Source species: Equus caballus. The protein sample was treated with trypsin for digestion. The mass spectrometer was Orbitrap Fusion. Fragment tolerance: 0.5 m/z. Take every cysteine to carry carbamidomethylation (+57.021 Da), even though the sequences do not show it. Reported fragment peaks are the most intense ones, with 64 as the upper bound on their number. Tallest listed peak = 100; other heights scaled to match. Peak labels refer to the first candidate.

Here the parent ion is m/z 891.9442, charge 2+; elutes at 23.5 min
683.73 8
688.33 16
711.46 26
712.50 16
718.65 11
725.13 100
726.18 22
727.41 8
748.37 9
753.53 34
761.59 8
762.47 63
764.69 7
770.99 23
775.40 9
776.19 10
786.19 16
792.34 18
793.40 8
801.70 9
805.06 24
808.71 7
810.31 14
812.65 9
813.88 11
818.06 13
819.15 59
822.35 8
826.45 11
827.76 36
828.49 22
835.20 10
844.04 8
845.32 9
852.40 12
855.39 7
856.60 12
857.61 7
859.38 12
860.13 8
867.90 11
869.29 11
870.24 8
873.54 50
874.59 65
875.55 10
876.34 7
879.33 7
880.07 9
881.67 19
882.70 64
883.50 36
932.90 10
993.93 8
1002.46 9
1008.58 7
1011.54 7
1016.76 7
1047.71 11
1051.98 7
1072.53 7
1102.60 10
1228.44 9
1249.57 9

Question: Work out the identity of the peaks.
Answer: 711.46 -> y6, 762.47 -> b12++, 770.99 -> y12++, 810.31 -> b6-H2O, 819.15 -> b13++, 826.45 -> y7, 828.49 -> b6, 882.70 -> p-H2O++, 1072.53 -> b8, 1102.60 -> y9, 1228.44 -> b9, 1249.57 -> y10

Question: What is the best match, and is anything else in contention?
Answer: IEYQFFEDRHSAIK (confidence 0.99)

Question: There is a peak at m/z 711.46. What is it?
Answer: The identity of the m/z 711.46 peak is y6: the last 6 residues (RHSAIK), charge 1+.

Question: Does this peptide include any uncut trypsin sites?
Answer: 1 altogether: after R9.